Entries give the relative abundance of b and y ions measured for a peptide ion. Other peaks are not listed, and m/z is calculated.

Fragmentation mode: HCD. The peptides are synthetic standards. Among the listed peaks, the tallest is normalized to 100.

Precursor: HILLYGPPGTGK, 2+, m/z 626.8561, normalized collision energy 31
147.113  69 = y1+, 204.134  10 = y2+, 251.150  100 = b2+,
305.182  11 = y3+, 349.205  5 = b6++, 362.203  3 = y4+,
364.234  20 = b3+, 459.256  13 = y5+, 477.318  13 = b4+,
553.803  2 = b11++, 556.309  44 = y6+, 613.330  32 = y7+,
640.382  7 = b5+, 776.394  56 = y8+, 794.456  5 = b7+,
889.478  26 = y9+, 948.530  1 = b9+, 1002.562  57 = y10+,
1115.646  4 = y11+

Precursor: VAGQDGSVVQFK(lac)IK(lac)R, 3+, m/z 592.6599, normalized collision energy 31
171.113  29 = b2+, 175.119  48 = y1+, 228.134  20 = b3+,
244.663  3 = y3++, 344.721  11 = y4++, 356.193  10 = b4+,
375.235  41 = y2+, 418.255  11 = y5++, 471.220  13 = b5+,
482.285  7 = y6++, 488.319  69 = y3+, 528.241  3 = b6+,
531.819  3 = y7++, 581.353  1 = y8++, 615.273  16 = b7+,
644.830  1 = b12++, 688.435  56 = y4+, 701.372  1 = b13++,
714.342  32 = b8+, 774.923  1 = y12++, 803.433  2 = y13++,
813.410  9 = b9+, 835.504  100 = y5+, 941.469  6 = b10+,
963.562  64 = y6+, 1062.631  20 = y7+, 1088.537  4 = b11+,
1161.699  3 = y8+, 1248.731  1 = y9+, 1288.653  1 = b12+,
1305.753  1 = y10+, 1401.737  1 = b13+, 1420.779  2 = y11+

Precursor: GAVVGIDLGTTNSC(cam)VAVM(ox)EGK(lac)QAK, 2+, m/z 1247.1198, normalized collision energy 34
218.150  41 = y2+, 228.134  100 = b3+, 327.203  22 = b4+,
346.208  20 = y3+, 384.224  38 = b5+, 603.346  45 = y5+,
732.389  21 = y6+, 879.424  36 = y7+, 978.492  33 = y8+,
1049.530  32 = y9+

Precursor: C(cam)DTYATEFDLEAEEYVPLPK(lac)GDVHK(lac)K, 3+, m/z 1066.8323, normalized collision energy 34
147.113  6 = y1+, 347.229  13 = y2+, 484.288  13 = y3+,
526.790  34 = y8++, 583.356  15 = y4+, 631.859  4 = y10++,
755.405  18 = y6+, 1052.573  68 = y8+, 1165.658  5 = y9+,
1262.710  100 = y10+, 1361.779  14 = y11+, 1524.842  6 = y12+

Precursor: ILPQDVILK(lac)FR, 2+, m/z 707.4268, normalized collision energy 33
175.119  10 = y1+, 227.175  8 = b2+, 322.187  9 = y2+,
324.228  7 = b3+, 522.303  19 = y3+, 545.816  2 = y8++,
594.343  58 = y9++, 635.388  38 = y4+, 650.885  2 = y10++,
666.382  3 = b6+, 748.472  49 = y5+, 847.540  32 = y6+,
962.567  100 = y7+, 1090.625  39 = y8+, 1187.678  64 = y9+

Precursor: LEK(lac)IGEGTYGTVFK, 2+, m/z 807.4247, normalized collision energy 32
147.113  13 = y1+, 243.134  18 = b2+, 294.181  19 = y2+,
393.250  13 = y3+, 408.219  7 = y7++, 443.250  100 = b3+,
494.297  8 = y4+, 551.319  9 = y5+, 556.334  1 = b4+,
611.304  7 = b11++, 714.382  6 = y6+, 742.398  1 = b6+,
815.430  8 = y7+, 872.451  18 = y8+, 1001.494  10 = y9+,
1058.515  94 = y10+, 1171.599  19 = y11+, 1221.600  5 = b11+